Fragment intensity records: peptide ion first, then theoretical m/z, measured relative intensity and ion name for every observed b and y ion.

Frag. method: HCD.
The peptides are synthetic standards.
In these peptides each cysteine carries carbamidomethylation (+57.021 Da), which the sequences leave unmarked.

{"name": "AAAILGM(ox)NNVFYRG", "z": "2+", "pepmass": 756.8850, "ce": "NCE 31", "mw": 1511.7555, "Mz": [1299.651, 1186.567, 1073.483, 1016.462, 971.498, 872.429, 869.426, 758.387, 755.383, 685.848, 650.329, 641.341, 593.787, 542.272, 537.245, 508.735, 497.308, 440.287, 395.204, 327.203, 232.140, 214.119, 143.081], "relInt": [400, 6602, 9199, 1300, 300, 200, 2200, 200, 900, 200, 500, 1000, 1700, 4500, 200, 200, 200, 700, 1700, 7300, 1300, 10000, 2400], "ann": ["y11", "y10", "y9", "y8", "b10", "b9", "y7", "b8", "y6", "y12++", "y11++", "y5", "y10++", "y4", "y9++", "y8++", "b6", "b5", "y3", "b4", "y2", "b3", "b2"]}

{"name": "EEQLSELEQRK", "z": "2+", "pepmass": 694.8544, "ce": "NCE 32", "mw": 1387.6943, "Mz": [1242.596, 1130.616, 1002.558, 889.474, 802.442, 673.399, 630.333, 587.267, 565.812, 560.315, 501.783, 500.235, 445.241, 431.272, 387.151, 303.214, 259.092, 147.113], "relInt": [100, 1300, 4500, 10000, 2800, 2400, 900, 200, 1700, 2000, 400, 400, 800, 1801, 2800, 700, 800, 200], "ann": ["b10", "y9", "y8", "y7", "y6", "y5", "y10++", "b5", "y9++", "y4", "y8++", "b4", "y7++", "y3", "b3", "y2", "b2", "y1"]}

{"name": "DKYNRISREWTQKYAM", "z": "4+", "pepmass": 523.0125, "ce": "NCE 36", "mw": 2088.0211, "Mz": [853.442, 789.395, 725.365, 706.853, 677.337, 674.841, 658.672, 647.331, 623.652, 615.974, 581.802, 569.297, 561.619, 526.599, 523.605, 517.281, 483.913, 439.230, 407.193, 388.204, 384.159, 339.172, 244.129, 221.095, 150.058], "relInt": [1354, 1354, 312, 104, 208, 208, 312, 729, 938, 5000, 312, 417, 729, 417, 208, 417, 312, 104, 417, 208, 208, 312, 938, 4583, 10000], "ann": ["b13++", "b12++", "b11++", "y11++", "b5", "b10++", "y15+++", "b15+++", "b14+++", "y14+++", "b9++", "b13+++", "y13+++", "b12+++", "y12+++", "b8++", "b11+++", "b7++", "b3", "b9+++", "y3", "b5++", "b2", "y2", "y1"]}

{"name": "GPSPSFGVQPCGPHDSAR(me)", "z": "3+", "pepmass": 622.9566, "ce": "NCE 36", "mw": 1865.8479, "Mz": [1441.664, 1294.596, 1237.574, 1138.506, 1010.447, 913.394, 856.894, 813.378, 764.852, 753.364, 721.336, 696.342, 647.802, 630.288, 599.290, 569.757, 505.727, 462.231, 457.201, 377.186, 348.675, 347.204, 300.148, 242.114, 189.135, 155.081], "relInt": [100, 500, 100, 900, 10000, 1000, 100, 200, 400, 2300, 600, 1300, 700, 200, 500, 200, 4900, 1000, 1200, 600, 500, 2100, 400, 1300, 1100, 3000], "ann": ["y13", "y12", "y11", "y10", "y9", "y8", "y16++", "y15++", "y14++", "y7", "y13++", "y6", "y12++", "b7", "y5", "y10++", "y9++", "y4", "y8++", "y7++", "y6++", "y3", "y5++", "b3", "y1", "b2"]}

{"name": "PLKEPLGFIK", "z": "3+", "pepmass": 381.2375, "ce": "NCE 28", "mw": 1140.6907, "Mz": [882.508, 803.466, 674.424, 577.371, 565.334, 522.826, 468.282, 466.284, 464.287, 441.758, 407.265, 339.713, 339.239, 337.715, 283.171, 260.197, 234.644, 211.144, 204.136, 147.113], "relInt": [500, 1400, 2500, 1700, 1000, 1000, 2800, 1400, 10000, 500, 1100, 1000, 500, 1300, 5000, 3101, 1100, 1400, 300, 4399], "ann": ["b8", "y7", "y6", "y5", "b5", "y9++", "b4", "y8++", "y4", "b8++", "y3", "b6++", "b3", "y6++", "b5++", "y2", "b4++", "b2", "y3++", "y1"]}

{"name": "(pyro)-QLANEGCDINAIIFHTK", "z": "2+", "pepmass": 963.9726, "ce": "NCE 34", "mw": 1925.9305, "Mz": [1388.699, 1331.678, 1171.647, 1169.489, 1056.620, 943.536, 871.325, 829.493, 758.456, 645.372, 596.267, 539.246, 532.288, 410.203, 385.219, 296.160, 248.160, 147.113], "relInt": [5601, 2700, 4399, 3401, 2600, 5400, 1400, 3899, 3201, 8599, 2500, 8901, 10000, 3999, 8999, 3000, 3301, 2500], "ann": ["y12", "y11", "y10", "b11", "y9", "y8", "b8", "y7", "y6", "y5", "b6", "b5", "y4", "b4", "y3", "b3", "y2", "y1"]}

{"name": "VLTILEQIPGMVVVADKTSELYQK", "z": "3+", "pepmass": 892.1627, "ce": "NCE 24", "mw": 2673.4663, "Mz": [1764.920, 1380.737, 1281.668, 1231.664, 1182.600, 1181.140, 1124.598, 1111.563, 1068.056, 1003.535, 996.536, 939.506, 910.561, 882.964, 868.441, 834.437, 797.477, 669.418, 551.319, 540.376, 438.235, 427.292, 314.207, 275.171, 213.160, 147.113], "relInt": [600, 200, 300, 1100, 400, 1100, 5801, 200, 5898, 3401, 200, 3401, 900, 10000, 300, 200, 700, 500, 200, 1000, 200, 1600, 1899, 200, 1300, 100], "ann": ["y16", "y12", "y11", "y22++", "y10", "y21++", "y20++", "y9", "y19++", "y18++", "y8", "y17++", "b8", "y16++", "y7", "y15++", "b7", "b6", "y4", "b5", "y3", "b4", "b3", "y2", "b2", "y1"]}